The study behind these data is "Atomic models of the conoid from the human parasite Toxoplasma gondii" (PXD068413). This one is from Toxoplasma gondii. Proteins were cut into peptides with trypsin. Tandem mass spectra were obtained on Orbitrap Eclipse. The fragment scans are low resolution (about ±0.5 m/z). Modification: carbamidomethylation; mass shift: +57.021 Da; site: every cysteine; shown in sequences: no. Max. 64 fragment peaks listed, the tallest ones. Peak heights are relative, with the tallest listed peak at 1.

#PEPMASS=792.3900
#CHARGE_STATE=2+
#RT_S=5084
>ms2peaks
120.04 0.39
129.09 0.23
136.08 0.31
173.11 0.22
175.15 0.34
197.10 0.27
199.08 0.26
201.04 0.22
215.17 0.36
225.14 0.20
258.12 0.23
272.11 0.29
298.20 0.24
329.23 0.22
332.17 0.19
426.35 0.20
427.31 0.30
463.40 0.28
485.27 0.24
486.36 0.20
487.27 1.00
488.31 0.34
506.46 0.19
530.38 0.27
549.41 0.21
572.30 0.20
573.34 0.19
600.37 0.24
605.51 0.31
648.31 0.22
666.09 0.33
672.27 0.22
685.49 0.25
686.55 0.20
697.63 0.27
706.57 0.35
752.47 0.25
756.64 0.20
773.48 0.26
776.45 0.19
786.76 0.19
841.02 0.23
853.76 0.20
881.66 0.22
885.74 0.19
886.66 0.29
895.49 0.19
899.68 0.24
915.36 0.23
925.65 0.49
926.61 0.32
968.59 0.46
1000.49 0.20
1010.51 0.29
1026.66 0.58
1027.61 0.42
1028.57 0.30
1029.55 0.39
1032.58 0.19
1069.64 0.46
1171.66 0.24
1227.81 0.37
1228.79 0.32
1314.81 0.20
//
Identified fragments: 120.04 F immonium, 173.11 b2, 175.15 y1, 329.23 a4, 487.27 a6, 506.46 y4, 605.51 y5, 706.57 y13++, 752.47 y6, 881.66 y7, 968.59 y8, 1069.64 y9, 1227.81 y11, 1228.79 y11 M+1, 1314.81 y12
Best match: DGPSGTTSEFVAFLR
Probability correct: 0.99
Mods: none
Chemical formula: C70H106N18O24
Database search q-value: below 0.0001
Protein: Uncharacterized protein (TGME49_301250, A0A125YZ98)
Protein's organism: Toxoplasma gondii
Observed mass: 1582.765 Da
Order not shown by the fragments: D1-G2, G5-T6, A12-L14